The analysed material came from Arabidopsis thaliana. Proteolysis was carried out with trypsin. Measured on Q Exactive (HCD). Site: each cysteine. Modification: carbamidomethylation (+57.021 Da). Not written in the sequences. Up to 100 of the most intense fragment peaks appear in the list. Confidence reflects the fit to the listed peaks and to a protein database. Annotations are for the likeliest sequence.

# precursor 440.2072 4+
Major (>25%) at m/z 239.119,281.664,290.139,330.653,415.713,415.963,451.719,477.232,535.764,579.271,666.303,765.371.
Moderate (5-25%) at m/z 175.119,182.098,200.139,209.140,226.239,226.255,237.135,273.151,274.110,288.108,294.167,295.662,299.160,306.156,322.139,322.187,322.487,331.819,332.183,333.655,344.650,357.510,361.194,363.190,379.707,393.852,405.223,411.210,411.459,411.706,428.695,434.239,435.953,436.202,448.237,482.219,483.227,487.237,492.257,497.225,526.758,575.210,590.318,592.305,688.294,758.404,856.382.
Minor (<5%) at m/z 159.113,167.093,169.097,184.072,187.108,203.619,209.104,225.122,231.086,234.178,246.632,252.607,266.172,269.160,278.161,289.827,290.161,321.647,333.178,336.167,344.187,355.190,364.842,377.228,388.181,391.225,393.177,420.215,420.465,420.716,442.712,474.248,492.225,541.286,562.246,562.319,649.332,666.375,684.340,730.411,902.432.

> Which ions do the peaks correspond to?
175.119 [y_1 +R], 322.187 [y_2 +F], 482.219 [y_3 +C], 579.271 [y_4 +P], 290.139 [y_4^2], 666.303 [y_5 +S], 333.655 [y_5^2], 765.371 [y_6 +V], 902.432 [y_7 +H], 451.719 [y_7^2], 487.237 [y_8^2 +A], 535.764 [y_9^2 +P], 357.510 [y_9^3], 592.305 [y_10^2 +I], 649.332 [y_11^2 +N], 294.167 [b_2 +RH], 231.086 [b_3^2 +S[Phospho]], 575.210 [b_4 +N], 288.108 [b_4^2], 688.294 [b_5 +I], 344.650 [b_5^2], 393.177 [b_6^2 +P], 856.382 [b_7 +A], 428.695 [b_7^2], 497.225 [b_8^2 +H], 331.819 [b_8^3], 364.842 [b_9^3 +V], 393.852 [b_10^3 +S], 562.246 [y_4-NH3], 442.712 [y_7-H2O^2], 526.758 [y_9-H2O^2], 363.190 [b_3-H3PO4], 182.098 [b_3-H3PO4^2], 477.232 [b_4-H3PO4], 239.119 [b_4-H3PO4^2], 590.318 [b_5-H3PO4], 295.662 [b_5-H3PO4^2], 344.187 [b_6-H3PO4^2], 758.404 [b_7-H3PO4], 379.707 [b_7-H3PO4^2], 448.237 [b_8-H3PO4^2], 541.286 [b_10-H3PO4^2], 266.172 [a_2], 415.713 [p-H3PO4^4], 435.953 [p-NH3^4], 159.113 [internal VS-CO], 169.097 [internal PA], 187.108 [internal VS], 209.104 [internal AH], 209.140 [internal HV-CO], 237.135 [internal HV], 306.156 [internal PAH], 405.223 [internal PAHV], 492.257 [internal PAHVS], 415.963 [p-H3PO4^4+i], 436.202 [p-NH3^4+i]

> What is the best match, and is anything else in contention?
RHS[Phospho]NIPAHVSPCFR [very strong]

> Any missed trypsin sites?
The enzyme failed to cut after R1, giving a count of 1.

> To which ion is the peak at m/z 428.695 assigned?
The peak at m/z 428.695 comes from b_7^2, that is, the first 7 residues (RHSNIPA), charge 2+.

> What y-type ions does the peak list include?
y1, y2, y3, y4, y5, y6, y7, y8, y9, y10 and y11.